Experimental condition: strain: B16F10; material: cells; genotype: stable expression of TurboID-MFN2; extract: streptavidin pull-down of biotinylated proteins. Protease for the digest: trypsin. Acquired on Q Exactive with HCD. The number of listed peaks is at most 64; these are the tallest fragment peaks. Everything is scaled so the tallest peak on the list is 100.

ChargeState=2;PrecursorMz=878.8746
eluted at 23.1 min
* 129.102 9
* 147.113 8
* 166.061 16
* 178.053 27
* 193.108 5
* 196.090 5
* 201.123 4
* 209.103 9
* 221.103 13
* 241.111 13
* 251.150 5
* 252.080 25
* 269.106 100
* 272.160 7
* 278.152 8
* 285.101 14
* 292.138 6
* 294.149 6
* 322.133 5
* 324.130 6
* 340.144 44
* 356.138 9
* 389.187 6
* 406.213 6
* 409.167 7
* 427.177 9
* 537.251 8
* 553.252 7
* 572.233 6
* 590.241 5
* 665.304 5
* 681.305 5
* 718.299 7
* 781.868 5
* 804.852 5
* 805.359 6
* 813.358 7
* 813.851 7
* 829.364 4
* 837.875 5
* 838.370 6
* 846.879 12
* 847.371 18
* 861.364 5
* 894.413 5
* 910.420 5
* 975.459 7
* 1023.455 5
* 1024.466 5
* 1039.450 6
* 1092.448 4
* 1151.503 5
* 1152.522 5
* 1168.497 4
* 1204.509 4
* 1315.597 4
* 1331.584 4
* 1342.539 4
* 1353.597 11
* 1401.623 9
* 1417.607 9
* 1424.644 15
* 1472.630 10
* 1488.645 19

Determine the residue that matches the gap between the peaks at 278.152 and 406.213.
Observed 128.061, residue mass 128.059, matched to glutamine (Q).

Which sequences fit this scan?
* MHASYQETQQM(ox)QMK	very likely, 95%

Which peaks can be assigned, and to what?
{"y_1+": 147.113, "y_2+": 278.152, "y_3+": 406.213, "y_4+": 553.252, "y_5+": 681.305, "y_7+": 910.420, "y_8+": 1039.450, "y_11+": 1417.607, "y_12+": 1488.645, "y_13++": 813.358, "b_2+": 269.106, "b_3+": 340.144, "b_4+": 427.177, "b_5+": 590.241, "b_6+": 718.299, "b_10+": 1204.509, "y_1-H2O+": 129.102, "y_3-NH3+": 389.187, "y_8-CH4SO+": 975.459, "y_12-CH4SO+": 1424.644, "y_13-NH3++": 804.852, "b_3-H2O+": 322.133, "b_4-H2O+": 409.167, "b_5-H2O+": 572.233, "a_2+": 241.111, "prec-CH4SO++": 846.879, "internal HA": 209.103, "y_13-NH3++ iso1": 805.359}

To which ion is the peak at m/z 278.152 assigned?
m/z 278.152 is labelled y_2+, which refers to the last 2 residues (MK), charge 1+.

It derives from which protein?
Kinectin (Ktn1, Q61595), residues 397 to 410.